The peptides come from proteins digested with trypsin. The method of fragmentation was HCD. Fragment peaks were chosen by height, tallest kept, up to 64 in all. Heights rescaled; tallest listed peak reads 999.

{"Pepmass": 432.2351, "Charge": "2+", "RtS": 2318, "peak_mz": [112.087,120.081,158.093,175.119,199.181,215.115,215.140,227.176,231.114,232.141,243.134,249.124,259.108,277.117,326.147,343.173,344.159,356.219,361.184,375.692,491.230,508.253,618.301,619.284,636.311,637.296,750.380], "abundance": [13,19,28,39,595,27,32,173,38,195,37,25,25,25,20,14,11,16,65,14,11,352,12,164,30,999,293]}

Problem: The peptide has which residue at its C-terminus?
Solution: R, that is, arginine.

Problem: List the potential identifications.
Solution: {"LLQ[Deamidated]FEGR": "very strong, 99%"}

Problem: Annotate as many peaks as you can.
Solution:
ion	m/z
y1 +R	175.119
y2 +G	232.141
y3 +E	361.184
y4 +F	508.253
y5 +Q[Deamidated]	637.296
y6 +L	750.380
y6 2+	375.692
b2 +LL	227.176
b3 +Q[Deamidated]	356.219
y1-NH3	158.093
y2-NH3	215.115
y3-H2O	343.173
y3-NH3	344.159
y4-NH3	491.230
y5-H2O	619.284
a2	199.181
internal LQ[Deamidated]-CO	215.140
internal LQ[Deamidated]	243.134
internal Q[Deamidated]F-CO	249.124
internal Q[Deamidated]F	277.117
R-NH3 immonium	112.087
F immonium	120.081

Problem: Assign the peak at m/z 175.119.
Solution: That peak, m/z 175.119, is y1: the last residue (R), charge 1+.

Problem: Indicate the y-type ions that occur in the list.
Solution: y1, y2, y3, y4, y5 and y6.